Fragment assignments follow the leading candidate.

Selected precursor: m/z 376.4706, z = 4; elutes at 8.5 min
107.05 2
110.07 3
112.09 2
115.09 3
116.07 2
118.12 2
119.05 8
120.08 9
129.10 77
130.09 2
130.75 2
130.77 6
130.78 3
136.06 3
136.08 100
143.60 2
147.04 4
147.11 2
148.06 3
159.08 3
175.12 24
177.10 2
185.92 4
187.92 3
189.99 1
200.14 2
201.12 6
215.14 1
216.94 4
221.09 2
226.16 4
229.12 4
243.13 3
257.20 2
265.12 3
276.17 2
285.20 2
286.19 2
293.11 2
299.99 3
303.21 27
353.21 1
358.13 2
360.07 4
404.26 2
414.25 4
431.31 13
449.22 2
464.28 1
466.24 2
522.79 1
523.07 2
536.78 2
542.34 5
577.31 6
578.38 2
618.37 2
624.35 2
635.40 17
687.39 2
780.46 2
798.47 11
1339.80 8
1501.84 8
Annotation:
mz,ion
175.12,y1
303.21,y2
431.31,y3
578.38,y4
635.40,y5
798.47,y6
404.26,y9+++
1339.80,y10
293.11,b2
449.22,b3
577.31,b4
353.21,b5++
536.78,b8++
285.20,y2-H2O
286.19,y2-NH3
143.60,y2-NH3++
618.37,y5-NH3
687.39,b5-H2O
265.12,a2
221.09,internal-YG
257.20,internal-KK
276.17,internal-FK
414.25,internal-ERK
542.34,internal-ERKK
112.09,imm R-NH3
120.08,imm F
136.08,imm Y
Shortlist:
- YERKKYGFKKR | 0.99
Modified residues: none
Formula: C70H111N21O16
Theoretical neutral mass: 1501.8518 Da
Precursor mass error: +1.0 ppm
Intensity explained: 58%
Bond coverage: 10 of 10
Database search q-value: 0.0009
Source protein: PHD finger-like domain-containing protein 5A (PHF5A, Q7RTV0)
Order not shown by the fragments: none

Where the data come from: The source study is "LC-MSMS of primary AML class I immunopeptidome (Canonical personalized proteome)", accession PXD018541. In terms of species, the sample is from Homo sapiens. Experimental condition: material: leukemic blasts; clinical group: acute myeloid leukemia; extract: MHC class I peptides. The peptides under study were measured in the absence of a protease digestion step. MS/MS acquired on Q Exactive HF.